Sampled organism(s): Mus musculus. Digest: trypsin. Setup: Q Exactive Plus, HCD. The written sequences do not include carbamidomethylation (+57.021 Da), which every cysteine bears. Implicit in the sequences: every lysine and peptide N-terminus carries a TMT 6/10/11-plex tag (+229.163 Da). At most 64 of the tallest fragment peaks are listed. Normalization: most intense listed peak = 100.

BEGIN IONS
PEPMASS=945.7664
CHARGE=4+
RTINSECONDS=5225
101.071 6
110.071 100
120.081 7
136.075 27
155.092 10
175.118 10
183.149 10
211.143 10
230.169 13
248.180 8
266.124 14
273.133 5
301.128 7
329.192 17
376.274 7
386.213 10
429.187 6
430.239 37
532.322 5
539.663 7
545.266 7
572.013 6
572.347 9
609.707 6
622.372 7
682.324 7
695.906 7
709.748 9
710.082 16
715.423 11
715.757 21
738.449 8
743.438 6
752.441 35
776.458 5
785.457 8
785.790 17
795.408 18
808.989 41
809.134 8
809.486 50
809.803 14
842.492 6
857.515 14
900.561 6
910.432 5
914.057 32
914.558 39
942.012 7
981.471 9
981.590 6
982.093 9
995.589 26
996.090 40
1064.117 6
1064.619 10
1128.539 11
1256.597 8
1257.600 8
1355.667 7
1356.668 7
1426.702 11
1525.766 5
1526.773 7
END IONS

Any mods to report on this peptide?
No, none to report.

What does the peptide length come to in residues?
28 residues.

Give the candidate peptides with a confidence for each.
LKEREEFLIPIYHQVAVQFADLHDTPGR
Estimated confidence: 0.99
Next best: nothing close

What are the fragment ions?
175.12 y1; 329.19 y3; 430.24 y4; 545.27 y5; 273.13 y5^2; 682.32 y6; 795.41 y7; 910.43 y8; 981.47 y9; 1128.54 y10; 1256.60 y11; 1355.67 y12; 1426.70 y13; 1525.77 y14; 622.37 b6^2; 695.91 b7^2; 752.44 b8^2; 808.99 b9^2; 539.66 b9^3; 857.52 b10^2; 572.01 b10^3; 914.06 b11^2; 609.71 b11^3; 995.59 b12^2; 1064.12 b13^2; 709.75 b13^3; 785.46 b15^3; 809.13 b16^3; 743.44 b8-H2O^2; 183.15 IP-CO internal; 211.14 IP internal; 266.12 HQ internal; 301.13 YH internal; 429.19 YHQ internal; 101.07 imm. Q; 110.07 imm. H; 120.08 imm. F; 136.08 imm. Y; 230.17 tag ion; 572.35 b10^3 M+1; 710.08 b13^3 M+1; 785.79 b15^3 M+1; 809.49 b9^2 M+1; 914.56 b11^2 M+1; 996.09 b12^2 M+1; 1064.62 b13^2 M+1; 1257.60 y11 M+1; 1356.67 y12 M+1; 1526.77 y14 M+1

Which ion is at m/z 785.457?
What appears at m/z 785.457 is b15^3, namely the first 15 residues (LKEREEFLIPIYHQV), charge 3+.

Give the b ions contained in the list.
b6, b7, b8, b9, b10, b11, b12, b13, b15 and b16.